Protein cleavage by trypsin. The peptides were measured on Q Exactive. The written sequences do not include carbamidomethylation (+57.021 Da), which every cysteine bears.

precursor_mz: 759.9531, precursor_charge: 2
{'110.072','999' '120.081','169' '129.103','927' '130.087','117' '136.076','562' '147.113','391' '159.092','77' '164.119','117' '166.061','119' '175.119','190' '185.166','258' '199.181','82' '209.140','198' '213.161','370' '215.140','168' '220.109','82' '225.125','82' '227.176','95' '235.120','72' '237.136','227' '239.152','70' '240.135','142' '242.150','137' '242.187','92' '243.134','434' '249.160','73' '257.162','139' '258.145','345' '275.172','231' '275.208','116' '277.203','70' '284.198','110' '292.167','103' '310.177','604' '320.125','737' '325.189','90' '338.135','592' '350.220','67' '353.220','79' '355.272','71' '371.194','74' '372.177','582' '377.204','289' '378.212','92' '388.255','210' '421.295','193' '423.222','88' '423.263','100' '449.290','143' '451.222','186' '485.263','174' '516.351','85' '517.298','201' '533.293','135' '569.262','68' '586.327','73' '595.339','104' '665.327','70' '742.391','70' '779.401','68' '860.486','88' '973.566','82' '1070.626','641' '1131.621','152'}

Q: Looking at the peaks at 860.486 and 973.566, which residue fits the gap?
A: Subtraction gives 113.080, which matches the residue mass of leucine or isoleucine (L/I) (113.084).

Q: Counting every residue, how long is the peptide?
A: Residues: 14.

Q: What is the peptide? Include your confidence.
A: VIVHPLNTEGALKK
Assignment confidence: 0.99

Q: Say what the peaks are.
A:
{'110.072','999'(imm H) '120.081','169'(unassigned) '129.103','927'(y1-H2O) '130.087','117'(y1-NH3) '136.076','562'(unassigned) '147.113','391'(y1) '159.092','77'(unassigned) '164.119','117'(unassigned) '166.061','119'(unassigned) '175.119','190'(unassigned) '185.166','258'(a2) '199.181','82'(unassigned) '209.140','198'(unassigned) '213.161','370'(b2) '215.140','168'(unassigned) '220.109','82'(unassigned) '225.125','82'(unassigned) '227.176','95'(unassigned) '235.120','72'(unassigned) '237.136','227'(unassigned) '239.152','70'(unassigned) '240.135','142'(unassigned) '242.150','137'(GAL internal) '242.187','92'(unassigned) '243.134','434'(unassigned) '249.160','73'(unassigned) '257.162','139'(unassigned) '258.145','345'(unassigned) '275.172','231'(unassigned) '275.208','116'(y2) '277.203','70'(unassigned) '284.198','110'(unassigned) '292.167','103'(unassigned) '310.177','604'(unassigned) '320.125','737'(unassigned) '325.189','90'(PLN internal) '338.135','592'(unassigned) '350.220','67'(IVH internal) '353.220','79'(unassigned) '355.272','71'(unassigned) '371.194','74'(EGAL internal) '372.177','582'(unassigned) '377.204','289'(unassigned) '378.212','92'(unassigned) '388.255','210'(unassigned) '421.295','193'(a4) '423.222','88'(unassigned) '423.263','100'(unassigned) '449.290','143'(b4) '451.222','186'(unassigned) '485.263','174'(unassigned) '516.351','85'(y5) '517.298','201'(unassigned) '533.293','135'(unassigned) '569.262','68'(unassigned) '586.327','73'(unassigned) '595.339','104'(y11-H2O++) '665.327','70'(unassigned) '742.391','70'(unassigned) '779.401','68'(unassigned) '860.486','88'(y8) '973.566','82'(y9) '1070.626','641'(y10) '1131.621','152'(b11)}

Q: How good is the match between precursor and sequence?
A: Expected m/z 759.9538; deviation -0.9 ppm.